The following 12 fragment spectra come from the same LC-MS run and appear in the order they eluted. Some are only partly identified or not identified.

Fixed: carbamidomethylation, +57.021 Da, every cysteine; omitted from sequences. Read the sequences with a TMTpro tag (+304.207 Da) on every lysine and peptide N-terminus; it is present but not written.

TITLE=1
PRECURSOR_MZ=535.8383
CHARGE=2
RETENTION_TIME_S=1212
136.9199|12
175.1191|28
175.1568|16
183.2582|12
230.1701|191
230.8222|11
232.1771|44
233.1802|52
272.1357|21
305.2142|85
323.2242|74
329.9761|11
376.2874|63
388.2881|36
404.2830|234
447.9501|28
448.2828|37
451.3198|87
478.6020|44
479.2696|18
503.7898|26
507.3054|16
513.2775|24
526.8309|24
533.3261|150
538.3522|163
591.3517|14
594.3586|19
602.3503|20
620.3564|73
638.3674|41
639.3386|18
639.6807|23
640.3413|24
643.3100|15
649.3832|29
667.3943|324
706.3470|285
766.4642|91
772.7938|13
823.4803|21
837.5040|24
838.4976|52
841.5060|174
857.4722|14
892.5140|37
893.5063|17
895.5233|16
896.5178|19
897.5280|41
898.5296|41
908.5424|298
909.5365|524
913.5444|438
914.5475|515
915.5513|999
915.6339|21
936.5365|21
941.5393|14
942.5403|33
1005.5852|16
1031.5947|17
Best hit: no peptide assigned
Neutral mass: 1069.662 Da

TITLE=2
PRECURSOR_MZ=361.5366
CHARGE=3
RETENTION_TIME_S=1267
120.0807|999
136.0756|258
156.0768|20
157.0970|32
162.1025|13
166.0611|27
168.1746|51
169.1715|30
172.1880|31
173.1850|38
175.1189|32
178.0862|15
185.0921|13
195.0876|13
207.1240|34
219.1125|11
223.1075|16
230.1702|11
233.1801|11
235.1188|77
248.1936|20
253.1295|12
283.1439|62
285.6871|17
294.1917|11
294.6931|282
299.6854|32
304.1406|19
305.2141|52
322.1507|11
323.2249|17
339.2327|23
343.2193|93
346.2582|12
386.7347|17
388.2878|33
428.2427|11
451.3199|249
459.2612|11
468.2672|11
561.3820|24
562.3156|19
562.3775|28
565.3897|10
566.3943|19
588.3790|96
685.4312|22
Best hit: not identified
Neutral mass: 1081.588 Da

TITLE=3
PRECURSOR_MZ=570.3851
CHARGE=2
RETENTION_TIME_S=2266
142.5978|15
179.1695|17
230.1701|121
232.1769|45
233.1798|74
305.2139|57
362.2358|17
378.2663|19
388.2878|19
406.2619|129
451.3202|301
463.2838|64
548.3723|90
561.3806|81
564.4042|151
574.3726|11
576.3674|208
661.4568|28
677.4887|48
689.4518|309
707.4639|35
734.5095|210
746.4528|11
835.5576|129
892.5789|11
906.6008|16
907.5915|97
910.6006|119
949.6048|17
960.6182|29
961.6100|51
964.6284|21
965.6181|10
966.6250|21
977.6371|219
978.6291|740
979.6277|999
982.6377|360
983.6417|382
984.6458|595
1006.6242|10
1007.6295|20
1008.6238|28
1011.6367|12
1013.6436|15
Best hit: no confident match
Neutral mass: 1138.756 Da

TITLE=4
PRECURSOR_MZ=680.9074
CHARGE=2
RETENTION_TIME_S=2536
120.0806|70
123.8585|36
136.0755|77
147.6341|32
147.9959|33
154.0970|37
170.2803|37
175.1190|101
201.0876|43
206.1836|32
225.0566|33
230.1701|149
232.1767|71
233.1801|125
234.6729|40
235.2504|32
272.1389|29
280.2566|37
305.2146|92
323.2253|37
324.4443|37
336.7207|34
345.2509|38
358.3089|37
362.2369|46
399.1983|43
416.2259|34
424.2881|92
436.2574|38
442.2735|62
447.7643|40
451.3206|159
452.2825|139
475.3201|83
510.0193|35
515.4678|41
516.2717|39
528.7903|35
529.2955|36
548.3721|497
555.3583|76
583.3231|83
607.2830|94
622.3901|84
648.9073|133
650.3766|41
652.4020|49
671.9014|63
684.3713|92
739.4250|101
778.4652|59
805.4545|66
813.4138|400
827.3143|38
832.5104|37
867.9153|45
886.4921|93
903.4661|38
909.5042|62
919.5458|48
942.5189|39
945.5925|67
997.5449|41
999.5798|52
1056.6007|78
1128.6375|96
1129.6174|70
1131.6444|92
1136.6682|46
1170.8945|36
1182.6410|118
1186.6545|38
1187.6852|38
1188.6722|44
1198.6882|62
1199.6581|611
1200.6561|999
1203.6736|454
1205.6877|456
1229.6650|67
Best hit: none found
Neutral mass: 1359.800 Da

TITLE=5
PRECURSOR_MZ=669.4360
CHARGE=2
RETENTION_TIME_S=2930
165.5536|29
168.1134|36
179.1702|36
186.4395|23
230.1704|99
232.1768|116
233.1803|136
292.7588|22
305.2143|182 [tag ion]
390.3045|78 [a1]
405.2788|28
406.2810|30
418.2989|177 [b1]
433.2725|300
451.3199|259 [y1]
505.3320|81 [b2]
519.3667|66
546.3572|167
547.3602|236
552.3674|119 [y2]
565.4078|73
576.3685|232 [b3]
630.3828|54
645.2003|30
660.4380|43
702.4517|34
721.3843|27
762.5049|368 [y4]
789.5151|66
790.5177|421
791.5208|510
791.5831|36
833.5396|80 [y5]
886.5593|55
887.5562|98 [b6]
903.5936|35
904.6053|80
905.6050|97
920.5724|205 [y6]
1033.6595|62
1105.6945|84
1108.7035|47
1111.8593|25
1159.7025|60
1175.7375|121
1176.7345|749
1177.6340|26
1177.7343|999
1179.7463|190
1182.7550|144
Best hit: ISAPLTK
Estimated confidence: 55%
Other possibilities: none of these (45%)
Neutral mass: 1336.857 Da

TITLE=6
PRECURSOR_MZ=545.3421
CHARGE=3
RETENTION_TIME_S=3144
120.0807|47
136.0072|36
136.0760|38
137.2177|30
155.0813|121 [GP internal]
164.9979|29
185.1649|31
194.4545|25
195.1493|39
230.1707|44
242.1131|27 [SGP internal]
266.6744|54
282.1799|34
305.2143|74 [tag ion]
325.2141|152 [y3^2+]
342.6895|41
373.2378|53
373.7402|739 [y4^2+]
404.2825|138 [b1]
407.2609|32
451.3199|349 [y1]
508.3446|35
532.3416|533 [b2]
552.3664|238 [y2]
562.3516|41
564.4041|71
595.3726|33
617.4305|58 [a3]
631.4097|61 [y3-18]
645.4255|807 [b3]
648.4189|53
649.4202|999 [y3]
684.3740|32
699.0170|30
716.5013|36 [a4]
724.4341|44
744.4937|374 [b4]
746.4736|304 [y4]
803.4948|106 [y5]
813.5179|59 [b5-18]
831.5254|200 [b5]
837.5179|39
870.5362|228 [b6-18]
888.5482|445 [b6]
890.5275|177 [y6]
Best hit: VQLVSGPPTK
Estimated confidence: 99%
Formula: C62[13C]14H130N14[15N]4O20
Protein: Structural maintenance of chromosomes flexible hinge domain-containing protein 1 (Smchd1, Q6P5D8)
Organism: Mus musculus
Neutral mass: 1633.004 Da
Order not fixed by the main ion series: none

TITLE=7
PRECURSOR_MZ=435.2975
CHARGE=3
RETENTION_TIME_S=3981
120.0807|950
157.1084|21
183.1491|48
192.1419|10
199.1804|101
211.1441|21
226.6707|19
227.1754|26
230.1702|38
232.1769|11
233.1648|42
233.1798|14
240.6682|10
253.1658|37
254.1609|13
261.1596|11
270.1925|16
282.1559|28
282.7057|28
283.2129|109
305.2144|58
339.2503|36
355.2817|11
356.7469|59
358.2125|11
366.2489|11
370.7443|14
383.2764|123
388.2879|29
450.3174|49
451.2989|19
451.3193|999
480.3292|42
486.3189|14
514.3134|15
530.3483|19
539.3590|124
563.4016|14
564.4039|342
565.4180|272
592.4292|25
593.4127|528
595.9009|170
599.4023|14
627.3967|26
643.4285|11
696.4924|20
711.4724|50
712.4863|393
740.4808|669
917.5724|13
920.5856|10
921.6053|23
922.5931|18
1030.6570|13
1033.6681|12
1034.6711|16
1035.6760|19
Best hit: unidentified
Neutral mass: 1302.871 Da

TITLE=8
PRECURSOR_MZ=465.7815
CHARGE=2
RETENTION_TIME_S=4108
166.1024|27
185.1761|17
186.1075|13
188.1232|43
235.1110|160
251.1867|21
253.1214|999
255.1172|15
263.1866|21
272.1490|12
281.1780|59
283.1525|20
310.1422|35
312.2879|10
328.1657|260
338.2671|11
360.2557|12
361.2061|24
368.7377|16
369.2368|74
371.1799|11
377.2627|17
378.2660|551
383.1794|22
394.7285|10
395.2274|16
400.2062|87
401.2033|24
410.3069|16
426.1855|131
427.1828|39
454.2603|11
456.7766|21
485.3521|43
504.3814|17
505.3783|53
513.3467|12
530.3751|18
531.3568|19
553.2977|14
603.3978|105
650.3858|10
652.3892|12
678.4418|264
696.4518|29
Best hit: unidentified
Neutral mass: 929.548 Da

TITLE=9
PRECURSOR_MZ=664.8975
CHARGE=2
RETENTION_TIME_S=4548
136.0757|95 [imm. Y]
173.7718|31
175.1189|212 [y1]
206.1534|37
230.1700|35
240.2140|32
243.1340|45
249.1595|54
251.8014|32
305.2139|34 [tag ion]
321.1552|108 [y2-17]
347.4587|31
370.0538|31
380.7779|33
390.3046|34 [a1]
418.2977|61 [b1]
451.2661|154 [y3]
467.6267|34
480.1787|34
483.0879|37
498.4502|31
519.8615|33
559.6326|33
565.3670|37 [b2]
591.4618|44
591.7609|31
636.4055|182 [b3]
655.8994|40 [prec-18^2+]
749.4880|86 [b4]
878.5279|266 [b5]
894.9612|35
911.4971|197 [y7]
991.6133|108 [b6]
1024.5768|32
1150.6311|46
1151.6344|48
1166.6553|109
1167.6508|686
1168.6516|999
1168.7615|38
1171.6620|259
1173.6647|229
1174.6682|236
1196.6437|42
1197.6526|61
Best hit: LFAIEIYR
Estimated confidence: 90%
Formula: C58[13C]7H102N12[15N]2O15
Protein: Cytoskeleton-associated protein 5 (Ckap5, A2AGT5)
Organism: Mus musculus
Neutral mass: 1327.780 Da
Order not fixed by the main ion series: none

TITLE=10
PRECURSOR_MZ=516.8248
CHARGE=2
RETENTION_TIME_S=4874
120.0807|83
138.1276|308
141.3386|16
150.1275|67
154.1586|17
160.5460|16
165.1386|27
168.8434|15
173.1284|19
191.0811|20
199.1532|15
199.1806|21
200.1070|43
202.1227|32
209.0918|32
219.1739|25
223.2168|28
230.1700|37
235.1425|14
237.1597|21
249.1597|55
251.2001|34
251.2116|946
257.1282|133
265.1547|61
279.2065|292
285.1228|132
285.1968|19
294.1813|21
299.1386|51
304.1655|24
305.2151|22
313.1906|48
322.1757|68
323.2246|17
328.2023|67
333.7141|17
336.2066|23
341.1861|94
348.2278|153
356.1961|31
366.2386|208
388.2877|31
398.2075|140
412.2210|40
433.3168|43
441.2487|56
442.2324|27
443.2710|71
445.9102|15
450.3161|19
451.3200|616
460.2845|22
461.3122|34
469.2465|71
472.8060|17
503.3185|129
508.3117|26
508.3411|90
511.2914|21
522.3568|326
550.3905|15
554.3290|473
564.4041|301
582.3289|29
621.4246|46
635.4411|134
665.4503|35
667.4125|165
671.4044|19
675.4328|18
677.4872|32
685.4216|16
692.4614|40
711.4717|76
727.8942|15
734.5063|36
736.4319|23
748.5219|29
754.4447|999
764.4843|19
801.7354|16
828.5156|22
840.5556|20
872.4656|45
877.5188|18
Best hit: unknown
Neutral mass: 1031.635 Da

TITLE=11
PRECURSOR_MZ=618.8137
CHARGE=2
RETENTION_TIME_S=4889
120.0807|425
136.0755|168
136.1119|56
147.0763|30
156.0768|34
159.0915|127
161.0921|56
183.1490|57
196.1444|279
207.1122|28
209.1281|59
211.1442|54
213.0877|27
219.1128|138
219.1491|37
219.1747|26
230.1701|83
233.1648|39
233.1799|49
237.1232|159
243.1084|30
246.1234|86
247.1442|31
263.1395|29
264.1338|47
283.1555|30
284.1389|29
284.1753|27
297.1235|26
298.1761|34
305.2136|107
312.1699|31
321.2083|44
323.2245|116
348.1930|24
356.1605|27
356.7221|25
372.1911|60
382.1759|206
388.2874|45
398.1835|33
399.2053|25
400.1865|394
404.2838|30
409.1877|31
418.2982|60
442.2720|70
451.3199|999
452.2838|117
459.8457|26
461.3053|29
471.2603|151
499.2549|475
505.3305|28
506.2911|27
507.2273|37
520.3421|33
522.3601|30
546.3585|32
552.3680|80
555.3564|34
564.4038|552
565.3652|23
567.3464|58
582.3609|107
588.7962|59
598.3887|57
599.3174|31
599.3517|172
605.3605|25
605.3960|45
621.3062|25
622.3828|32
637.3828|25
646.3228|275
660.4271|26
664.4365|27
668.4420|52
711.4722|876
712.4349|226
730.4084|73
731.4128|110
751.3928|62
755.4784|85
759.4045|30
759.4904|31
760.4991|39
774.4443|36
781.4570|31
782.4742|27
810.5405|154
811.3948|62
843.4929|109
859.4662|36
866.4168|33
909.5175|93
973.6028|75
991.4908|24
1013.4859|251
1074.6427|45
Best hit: unassigned
Neutral mass: 1235.613 Da

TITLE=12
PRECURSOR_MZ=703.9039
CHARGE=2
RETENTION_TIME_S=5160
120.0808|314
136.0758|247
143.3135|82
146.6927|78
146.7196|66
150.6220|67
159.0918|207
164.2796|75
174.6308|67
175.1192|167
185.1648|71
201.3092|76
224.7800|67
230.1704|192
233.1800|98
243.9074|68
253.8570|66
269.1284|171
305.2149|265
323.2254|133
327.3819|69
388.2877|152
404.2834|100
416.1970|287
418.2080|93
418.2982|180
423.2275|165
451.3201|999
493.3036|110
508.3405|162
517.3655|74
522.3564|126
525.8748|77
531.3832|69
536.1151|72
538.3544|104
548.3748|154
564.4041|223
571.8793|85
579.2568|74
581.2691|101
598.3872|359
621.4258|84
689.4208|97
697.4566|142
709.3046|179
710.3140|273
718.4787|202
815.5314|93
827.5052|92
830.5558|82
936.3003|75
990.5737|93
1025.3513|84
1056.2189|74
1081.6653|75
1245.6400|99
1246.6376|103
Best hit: no confident match
Neutral mass: 1405.793 Da

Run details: The analysed material came from Mus musculus. Proteins were proteolysed with trypsin. Fragment ions were generated by HCD.